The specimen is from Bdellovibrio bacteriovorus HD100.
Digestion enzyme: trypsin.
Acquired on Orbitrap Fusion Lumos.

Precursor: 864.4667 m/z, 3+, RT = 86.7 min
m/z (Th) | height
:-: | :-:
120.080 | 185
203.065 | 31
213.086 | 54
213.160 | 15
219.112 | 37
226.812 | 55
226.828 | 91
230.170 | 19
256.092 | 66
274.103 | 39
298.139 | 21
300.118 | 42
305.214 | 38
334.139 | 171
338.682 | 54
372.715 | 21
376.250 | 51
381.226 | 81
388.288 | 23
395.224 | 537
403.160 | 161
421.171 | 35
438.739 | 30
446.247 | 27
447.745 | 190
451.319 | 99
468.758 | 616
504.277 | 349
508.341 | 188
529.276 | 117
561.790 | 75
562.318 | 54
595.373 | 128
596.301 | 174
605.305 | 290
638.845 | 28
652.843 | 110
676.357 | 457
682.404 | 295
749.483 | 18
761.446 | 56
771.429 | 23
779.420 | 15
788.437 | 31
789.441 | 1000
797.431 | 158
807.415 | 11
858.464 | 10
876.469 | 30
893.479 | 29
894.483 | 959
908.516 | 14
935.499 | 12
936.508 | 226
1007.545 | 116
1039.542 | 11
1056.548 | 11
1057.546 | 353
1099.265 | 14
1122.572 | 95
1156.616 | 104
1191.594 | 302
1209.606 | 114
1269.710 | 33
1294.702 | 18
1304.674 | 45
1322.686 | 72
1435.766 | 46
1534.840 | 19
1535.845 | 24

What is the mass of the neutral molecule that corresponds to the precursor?
Multiplying (m/z − 1.00728) by 3 gives a neutral mass of 2590.378 Da.

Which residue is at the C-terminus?
Lysine [K].

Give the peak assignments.
imm F = 120.08; int(DS) = 203.07; int(PD) = 213.09; int(LV) = 213.16; int(FA) = 219.11; int(ADS-H2O) = 256.09; int(ADS) = 274.10; int(PDS) = 300.12; whole tag = 305.21; int(FAD) = 334.14; b1 = 376.25; int(FADS) = 421.17; y6-H2O²⁺ = 438.74; y6²⁺ = 447.75; y1 = 451.32; y2 = 508.34; y7²⁺ = 529.28; b3 = 562.32; y3 = 595.37; b4 = 676.36; y4 = 682.40; a5 = 761.45; b5-H2O = 771.43; y5-H2O = 779.42; b5 = 789.44; y5 = 797.43; parent-H2O³⁺ = 858.46; y6-H2O = 876.47; y6 = 894.48; a6 = 908.52; b6 = 936.51; b7 = 1007.55; y7-H2O = 1039.54; y7 = 1057.55; b8 = 1122.57; y8 = 1156.62; b9-H2O = 1191.59; b9 = 1209.61; b10-H2O = 1304.67; b10 = 1322.69; b11 = 1435.77; b12 = 1534.84; b12 isotope = 1535.85

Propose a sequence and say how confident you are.
[+304.2071]-AGENIFADSLLVYPDSSGK[+304.2071]
Estimated probability: 0.99

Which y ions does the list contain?
y1, y2, y3, y4, y5, y6, y7 and y8.

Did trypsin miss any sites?
The peptide contains none.

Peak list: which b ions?
b1, b3, b4, b5, b6, b7, b8, b9, b10, b11 and b12.